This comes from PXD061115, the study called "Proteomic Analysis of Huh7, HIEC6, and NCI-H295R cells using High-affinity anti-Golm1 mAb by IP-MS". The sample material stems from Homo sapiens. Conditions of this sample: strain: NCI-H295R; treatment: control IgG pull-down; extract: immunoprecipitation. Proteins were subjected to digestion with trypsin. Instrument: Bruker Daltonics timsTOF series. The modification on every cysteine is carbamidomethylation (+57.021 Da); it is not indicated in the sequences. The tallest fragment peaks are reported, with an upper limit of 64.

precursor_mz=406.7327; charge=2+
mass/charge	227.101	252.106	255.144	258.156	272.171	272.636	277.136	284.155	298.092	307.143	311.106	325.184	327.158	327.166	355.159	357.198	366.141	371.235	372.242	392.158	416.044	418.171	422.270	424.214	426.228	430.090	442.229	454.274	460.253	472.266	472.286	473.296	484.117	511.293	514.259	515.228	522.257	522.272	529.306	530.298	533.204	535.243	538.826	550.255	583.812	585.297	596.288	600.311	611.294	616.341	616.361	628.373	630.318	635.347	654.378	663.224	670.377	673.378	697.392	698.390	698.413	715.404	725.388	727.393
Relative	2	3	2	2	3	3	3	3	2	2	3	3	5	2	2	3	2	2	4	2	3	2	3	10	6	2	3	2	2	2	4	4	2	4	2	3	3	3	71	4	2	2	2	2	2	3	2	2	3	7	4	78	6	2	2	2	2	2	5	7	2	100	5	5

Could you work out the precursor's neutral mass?
M = (m/z − 1.00728) × 2 = 811.451 Da.

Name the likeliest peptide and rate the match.
1. PSVGTVPR: 99%

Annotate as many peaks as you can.
255.144 is y2-17; 272.171 is y2; 284.155 is b3; 371.235 is y3; 424.214 is b5-18; 442.229 is b5; 454.274 is y4-18; 472.286 is y4; 511.293 is y5-18; 529.306 is y5; 628.373 is y6; 697.392 is y7-18; 715.404 is y7

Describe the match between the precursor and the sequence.
Against the calculated m/z of 406.7349, the error is -5.4 ppm.

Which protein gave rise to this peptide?
Disks large homolog 5 (DLG5, Q8TDM6), residues 1173 to 1180.

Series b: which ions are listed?
b3 and b5.